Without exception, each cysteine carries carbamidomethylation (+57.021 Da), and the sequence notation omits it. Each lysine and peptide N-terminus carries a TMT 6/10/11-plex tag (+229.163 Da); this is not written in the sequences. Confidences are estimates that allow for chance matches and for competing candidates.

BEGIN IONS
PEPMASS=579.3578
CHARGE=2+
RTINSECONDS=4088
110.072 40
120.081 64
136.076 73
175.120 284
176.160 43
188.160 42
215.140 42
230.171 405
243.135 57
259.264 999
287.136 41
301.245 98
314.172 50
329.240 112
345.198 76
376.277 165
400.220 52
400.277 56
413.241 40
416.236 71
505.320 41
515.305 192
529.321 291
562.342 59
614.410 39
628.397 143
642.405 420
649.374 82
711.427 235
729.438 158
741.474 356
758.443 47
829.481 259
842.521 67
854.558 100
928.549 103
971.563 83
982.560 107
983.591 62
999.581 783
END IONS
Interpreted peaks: y1 +R = 175.12 | y6 = 758.44 | y7 +A = 829.48 | b1 +V = 329.24 | b2 +A = 400.28 | b3 +E = 529.32 | b4 +L = 642.41 | b5 +V = 741.47 | b6 +L = 854.56 | y2-NH3 = 287.14 | y3-NH3 = 400.22 | a1 = 301.25 | a4 = 614.41 | int AEL = 314.17 | int AELV = 413.24 | whole tag = 230.17
Potential peptides:
1) VAELVLER - 99%
Monoisotopic mass: 1156.7019 Da | Precursor error: -0.7 ppm | Share of listed intensity explained: 41% | Source protein: Transcription termination factor Rho (rho, Q03222) | Neutral mass: 1156.701 Da | Residues the ladder does not order: none

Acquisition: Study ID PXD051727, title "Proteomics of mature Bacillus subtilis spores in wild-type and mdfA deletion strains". Origin (species): Bacillus subtilis PY79. Sample conditions: strain: PY79; material: mature spores; extract: high pH reversed-phase peptide fraction; fraction: 3. Digestion protease: trypsin. Measurements were performed with Orbitrap Fusion as the instrument.